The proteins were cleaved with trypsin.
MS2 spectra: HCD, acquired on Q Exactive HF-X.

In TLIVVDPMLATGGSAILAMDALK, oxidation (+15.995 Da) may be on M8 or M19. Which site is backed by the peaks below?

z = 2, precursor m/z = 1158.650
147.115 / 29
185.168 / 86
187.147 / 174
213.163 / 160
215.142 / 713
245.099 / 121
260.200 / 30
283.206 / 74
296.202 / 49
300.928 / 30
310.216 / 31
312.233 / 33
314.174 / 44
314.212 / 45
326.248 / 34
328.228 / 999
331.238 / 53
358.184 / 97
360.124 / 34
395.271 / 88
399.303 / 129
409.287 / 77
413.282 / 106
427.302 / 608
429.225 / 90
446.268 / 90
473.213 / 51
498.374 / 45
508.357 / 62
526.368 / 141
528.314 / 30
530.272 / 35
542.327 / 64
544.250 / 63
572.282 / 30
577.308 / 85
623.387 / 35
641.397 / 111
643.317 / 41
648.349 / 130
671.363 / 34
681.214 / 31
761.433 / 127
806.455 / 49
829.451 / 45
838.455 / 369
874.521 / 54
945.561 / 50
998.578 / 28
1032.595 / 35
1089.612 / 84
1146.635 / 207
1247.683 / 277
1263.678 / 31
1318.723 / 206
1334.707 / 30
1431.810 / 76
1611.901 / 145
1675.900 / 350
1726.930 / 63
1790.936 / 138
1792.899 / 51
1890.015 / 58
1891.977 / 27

M8 is the site: TLIVVDPM(+15.99)LATGGSAILAMDALK. y12 at 1146.635, y13 at 1247.683 and y14 at 1318.723: consistent with M8, not with M19.

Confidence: 99%
Fragment ions: {"y1": 147.115, "int. IV-CO": 185.168, "a2": 187.147, "int. IV": 213.163, "b2": 215.142, "int. PM(+15.99)": 245.099, "y2": 260.200, "b3-H2O": 310.216, "int. IVV": 312.233, "int. VVD": 314.174, "y3-NH3": 314.212, "int. LIV": 326.248, "b3": 328.228, "y3": 331.238, "int. PM(+15.99)L": 358.184, "a4": 399.303, "b4-H2O": 409.287, "b4": 427.302, "int. PM(+15.99)LA": 429.225, "y4": 446.268, "int. DPM(+15.99)L": 473.213, "a5": 498.374, "b5-H2O": 508.357, "b5": 526.368, "int. PM(+15.99)LAT": 530.272, "y5": 577.308, "b6-H2O": 623.387, "b6": 641.397, "y6": 648.349, "y7": 761.433, "y17-CH4SO^2+": 806.455, "y17-H2O^2+": 829.451, "y17^2+": 838.455, "y8": 874.521, "y9": 945.561, "b9": 998.578, "y10": 1032.595, "y11": 1089.612, "y12": 1146.635, "y13": 1247.683, "y14": 1318.723, "y15": 1431.810, "y17-CH4SO": 1611.901, "y17": 1675.900, "y18-CH4SO": 1726.930, "y18": 1790.936, "y19": 1890.015}